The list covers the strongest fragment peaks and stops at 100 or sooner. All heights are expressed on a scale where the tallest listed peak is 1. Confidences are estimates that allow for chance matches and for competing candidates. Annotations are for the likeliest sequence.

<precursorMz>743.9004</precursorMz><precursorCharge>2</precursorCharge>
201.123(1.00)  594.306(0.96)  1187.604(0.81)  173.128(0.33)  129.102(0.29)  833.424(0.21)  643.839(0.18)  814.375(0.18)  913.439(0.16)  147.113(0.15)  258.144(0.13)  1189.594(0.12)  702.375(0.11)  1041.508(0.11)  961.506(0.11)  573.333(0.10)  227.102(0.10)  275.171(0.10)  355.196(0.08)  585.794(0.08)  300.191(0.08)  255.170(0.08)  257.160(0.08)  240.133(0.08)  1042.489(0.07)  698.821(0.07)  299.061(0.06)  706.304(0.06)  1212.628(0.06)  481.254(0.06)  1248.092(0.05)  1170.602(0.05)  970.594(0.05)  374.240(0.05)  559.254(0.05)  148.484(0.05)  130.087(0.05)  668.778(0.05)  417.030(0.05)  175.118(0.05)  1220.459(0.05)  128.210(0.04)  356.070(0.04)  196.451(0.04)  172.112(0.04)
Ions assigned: y1+ +K (147.11), y2+ +Q (275.17), y3+ +V (374.24), y5+ +AQ (573.33), y6+ +E (702.38), y7+ +M (833.42), y8+ +K (961.51), y8++ (481.25), y10+ +PE (1187.60), y10++ (594.31), y11++ +V (643.84), b2+ +SL (201.12), b3+ +V (300.19), b11+ (1212.63), y1-H2O+ (129.10), y1-NH3+ (130.09), y2-H2O+ (257.16), y2-NH3+ (258.14), y10-NH3++ (585.79), a2+ (173.13), int. PE (227.10), int. PEK (355.20)
Peptide call: SLVPEKMEAQVQK, probability 0.99
Modifications: none
Elemental formula: C64H111N17O21S
Matched intensity: 76%
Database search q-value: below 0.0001

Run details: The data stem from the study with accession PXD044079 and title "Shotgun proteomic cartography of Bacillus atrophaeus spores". Sample source (organism): Bacillus atrophaeus ATCC 9372. The sample: strain: ATCC 9372; material: spores; extract: SDS-PAGE single band, trypsin digest. Digestion of the proteins employed trypsin. MS/MS acquired on Q Exactive HF.